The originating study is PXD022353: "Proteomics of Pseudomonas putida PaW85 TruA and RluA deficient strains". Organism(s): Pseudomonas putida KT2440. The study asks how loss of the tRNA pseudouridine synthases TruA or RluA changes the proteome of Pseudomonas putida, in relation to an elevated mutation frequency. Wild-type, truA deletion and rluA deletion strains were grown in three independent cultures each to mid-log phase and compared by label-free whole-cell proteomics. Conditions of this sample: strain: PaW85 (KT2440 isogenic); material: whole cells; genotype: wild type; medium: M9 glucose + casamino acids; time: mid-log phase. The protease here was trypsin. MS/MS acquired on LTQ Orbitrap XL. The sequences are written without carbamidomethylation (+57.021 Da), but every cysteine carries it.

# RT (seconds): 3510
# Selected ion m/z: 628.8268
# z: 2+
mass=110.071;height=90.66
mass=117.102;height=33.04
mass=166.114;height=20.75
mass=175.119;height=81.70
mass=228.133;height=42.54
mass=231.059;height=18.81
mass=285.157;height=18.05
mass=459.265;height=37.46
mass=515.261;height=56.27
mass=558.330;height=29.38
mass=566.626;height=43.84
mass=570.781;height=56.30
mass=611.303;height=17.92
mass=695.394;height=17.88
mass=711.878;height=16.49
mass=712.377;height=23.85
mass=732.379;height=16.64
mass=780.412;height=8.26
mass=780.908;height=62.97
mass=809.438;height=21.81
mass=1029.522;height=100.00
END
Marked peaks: 175.119: y1 +R, 459.265: y4 +LNG, 558.330: y5 +V, 695.394: y6 +H, 809.438: y7 +N, 1029.522: y9 +GY, 515.261: y9^2, 228.133: b2 +VQ, 285.157: b3 +G, 570.781: y10-NH3^2, 110.071: imm(H)
Top hit: VQGYNHVLNGR, 99%
Precursor mass error: -2.5 ppm
Explained intensity: 68%
Protein: N-formylglutamate deformylase (hutG, Q88D00)
Position in protein: 190-200
Measured neutral mass: 1255.639 Da